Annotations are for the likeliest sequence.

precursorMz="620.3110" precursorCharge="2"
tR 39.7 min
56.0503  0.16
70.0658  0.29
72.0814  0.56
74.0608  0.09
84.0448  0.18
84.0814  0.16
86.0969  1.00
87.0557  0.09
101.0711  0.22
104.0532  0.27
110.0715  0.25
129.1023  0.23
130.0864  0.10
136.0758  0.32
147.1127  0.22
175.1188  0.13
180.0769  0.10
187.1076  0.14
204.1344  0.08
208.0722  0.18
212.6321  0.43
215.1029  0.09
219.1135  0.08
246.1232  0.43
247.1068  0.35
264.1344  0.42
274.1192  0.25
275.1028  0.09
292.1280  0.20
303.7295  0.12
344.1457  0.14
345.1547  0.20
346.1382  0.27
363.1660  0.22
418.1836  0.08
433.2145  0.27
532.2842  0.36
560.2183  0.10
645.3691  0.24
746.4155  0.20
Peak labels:
y1: 175.12
y4: 433.21
y5: 532.28
y6: 645.37
y7: 746.42
b2: 292.13
b3: 363.17
b2-H2O: 274.12
b2-NH3: 275.10
b3-H2O: 345.15
b3-NH3: 346.14
a1: 101.07
a2: 264.13
immonium V: 72.08
immonium T: 74.06
immonium Q-NH3: 84.04
immonium L/I: 86.10
immonium N: 87.06
immonium M: 104.05
immonium Y: 136.08
What it could be:
1) QYAMTIVNSGR 99%
Modified residues: none | Formula: C52H86N16O17S | Theoretical neutral mass: 1238.6078 Da | Share of listed intensity explained: 60% | Cleavages seen: 7 of 10 | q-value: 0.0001 | Order not fixed by the main ion series: Q1-Y2, N8-G10

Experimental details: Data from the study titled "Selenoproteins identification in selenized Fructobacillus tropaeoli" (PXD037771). Species sampled: Fructobacillus tropaeoli. Experimental condition: strain: CRL 2034; material: cell-free extract; medium: MRSf; time: 24 h growth; extract: size-exclusion chromatography selenium peak fraction, trypsin digest. Peptides were produced with trypsin as the protease. Mass spectrometer: Q Exactive HF. Fragmentation method: HCD.